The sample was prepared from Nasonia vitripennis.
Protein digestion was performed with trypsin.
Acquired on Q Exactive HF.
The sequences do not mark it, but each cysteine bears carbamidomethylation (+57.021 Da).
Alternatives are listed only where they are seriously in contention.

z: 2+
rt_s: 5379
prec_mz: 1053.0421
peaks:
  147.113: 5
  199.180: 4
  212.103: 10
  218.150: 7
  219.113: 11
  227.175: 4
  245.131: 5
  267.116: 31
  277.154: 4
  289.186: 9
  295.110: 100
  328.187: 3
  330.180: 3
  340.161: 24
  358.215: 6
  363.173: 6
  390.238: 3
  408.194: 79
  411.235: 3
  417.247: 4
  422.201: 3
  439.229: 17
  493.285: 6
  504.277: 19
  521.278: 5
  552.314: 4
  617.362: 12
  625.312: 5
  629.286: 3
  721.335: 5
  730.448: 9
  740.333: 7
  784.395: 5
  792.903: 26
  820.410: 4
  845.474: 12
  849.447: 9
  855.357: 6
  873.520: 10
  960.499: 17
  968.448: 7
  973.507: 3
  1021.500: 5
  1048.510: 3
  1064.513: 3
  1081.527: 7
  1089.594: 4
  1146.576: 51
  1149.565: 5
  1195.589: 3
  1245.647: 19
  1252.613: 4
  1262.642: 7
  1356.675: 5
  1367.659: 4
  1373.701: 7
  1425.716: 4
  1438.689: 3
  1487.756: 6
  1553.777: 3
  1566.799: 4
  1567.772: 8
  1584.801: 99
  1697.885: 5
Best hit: YMLLPNQVWDDIISQAAK - confident, 99%
Elemental formula: C96H149N23O28S
Calculated mass: 2104.0663 Da
Bond coverage: 16 of 17
Taxon: Nasonia vitripennis
Assigned peaks: y1 at 147.113, internal LL-CO at 199.180, internal PN at 212.103, y2 at 218.150, internal LL at 227.175, internal ML at 245.131, a2 at 267.116, y3 at 289.186, b2 at 295.110, internal PNQ at 340.161, internal MLL at 358.215, b3 at 408.194, y4 at 417.247, internal PNQV at 439.229, a4 at 493.285, y5 at 504.277, b4 at 521.278, y6 at 617.362, internal PNQVW at 625.312, y7 at 730.448, internal PNQVWD at 740.333, y14-NH3^2 at 784.395, y14^2 at 792.903, y8 at 845.474, y15^2 at 849.447, y9 at 960.499, y10 at 1146.576, y11 at 1245.647, y12-NH3 at 1356.675, y12 at 1373.701, y13 at 1487.756, y14-H2O at 1566.799, y14-NH3 at 1567.772, y14 at 1584.801, y15 at 1697.885